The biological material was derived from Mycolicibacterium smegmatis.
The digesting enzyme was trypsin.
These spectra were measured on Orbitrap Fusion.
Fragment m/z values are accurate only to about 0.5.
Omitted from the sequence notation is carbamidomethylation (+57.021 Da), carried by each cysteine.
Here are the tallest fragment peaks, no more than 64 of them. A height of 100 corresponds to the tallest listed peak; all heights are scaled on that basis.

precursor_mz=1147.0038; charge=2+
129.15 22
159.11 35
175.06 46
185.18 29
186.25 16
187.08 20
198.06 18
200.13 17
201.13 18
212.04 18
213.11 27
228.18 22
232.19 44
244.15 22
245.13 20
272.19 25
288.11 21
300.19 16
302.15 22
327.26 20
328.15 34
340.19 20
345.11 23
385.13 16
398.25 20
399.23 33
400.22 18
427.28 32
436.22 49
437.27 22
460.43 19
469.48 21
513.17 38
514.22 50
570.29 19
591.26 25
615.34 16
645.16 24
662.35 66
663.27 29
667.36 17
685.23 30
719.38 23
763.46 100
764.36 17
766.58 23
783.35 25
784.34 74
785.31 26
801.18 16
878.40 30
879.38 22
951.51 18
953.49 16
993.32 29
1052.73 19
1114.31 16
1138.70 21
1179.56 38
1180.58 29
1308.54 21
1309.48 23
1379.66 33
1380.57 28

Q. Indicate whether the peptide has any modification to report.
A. No reportable modification.

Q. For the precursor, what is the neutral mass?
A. Using (m/z − 1.00728) × 2, the mass is 2291.993 Da.

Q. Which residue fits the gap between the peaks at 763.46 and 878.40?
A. The separation is 114.94, consistent with aspartate (D) at residue mass 115.03.

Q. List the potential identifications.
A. QTDADGNVLAEWDDTPEGFGR
Confidence: high, 99%

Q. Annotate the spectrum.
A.
imm W	159.11
y1	175.06
b2-18	212.04
b2-17	213.11
y2	232.19
b3-18	327.26
b3-17	328.15
b3	345.11
b4-18	398.25
b4-17	399.23
y4	436.22
b5-18	513.17
b5-17	514.22
b6-18	570.29
y6	662.35
y6 M+1	663.27
b7-17	685.23
y7	763.46
y7 M+1	764.36
b8-18	783.35
b8-17	784.34
b8-17 M+1	785.31
y8	878.40
y9	993.32
y10	1179.56
y10 M+1	1180.58
y11	1308.54
y12	1379.66
y12 M+1	1380.57

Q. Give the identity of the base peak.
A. The signal at m/z 763.46 is annotated y7: the last 7 residues (TPEGFGR), charge 1+.